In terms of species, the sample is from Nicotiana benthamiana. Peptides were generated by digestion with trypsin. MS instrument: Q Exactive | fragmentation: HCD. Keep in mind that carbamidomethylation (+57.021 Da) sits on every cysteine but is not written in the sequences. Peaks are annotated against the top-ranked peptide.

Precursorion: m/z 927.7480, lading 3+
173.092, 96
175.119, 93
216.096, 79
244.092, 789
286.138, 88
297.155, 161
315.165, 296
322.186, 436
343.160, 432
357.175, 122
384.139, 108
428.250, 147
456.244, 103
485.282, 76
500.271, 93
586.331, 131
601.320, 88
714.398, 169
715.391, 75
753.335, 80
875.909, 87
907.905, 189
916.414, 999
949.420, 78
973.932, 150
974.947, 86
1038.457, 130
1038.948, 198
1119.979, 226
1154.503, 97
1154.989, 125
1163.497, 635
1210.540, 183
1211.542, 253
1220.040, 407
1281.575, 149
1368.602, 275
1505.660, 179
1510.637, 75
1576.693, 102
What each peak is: y1 +R = 175.119, y2 +F = 322.186, y7 = 949.420, y10 +GGF = 1210.540, y11 +A = 1281.575, y12 +S = 1368.602, y13 +H = 1505.660, y13(2+) = 753.335, y14 +A = 1576.693, y17(2+) +PSA = 916.414, y18(2+) +D = 973.932, y19(2+) +E = 1038.457, y20(2+) +Y = 1119.979, y21(2+) +S = 1163.497, y22(2+) +L = 1220.040, b3 +GDA = 244.092, b4 +V = 343.160, b5 +L = 456.244, y21-18(2+) = 1154.503, y21-17(2+) = 1154.989, b19-18(2+) = 907.905, b21-17(2+) = 1038.948, a3 = 216.096, a4 = 315.165, a5 = 428.250, internal DAV = 286.138, y10 M+1 = 1211.542
Proposed sequence: GDAVLSYEDPSAAHSAGGFFNNHDFR
Est. probability: 99%
Molecular formula: C122H169N35O41
Calculated monoisotopic mass: 2780.2215 Da
Bonds covered: 15 of 25
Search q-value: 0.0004
Neutral mass: 2780.222 Da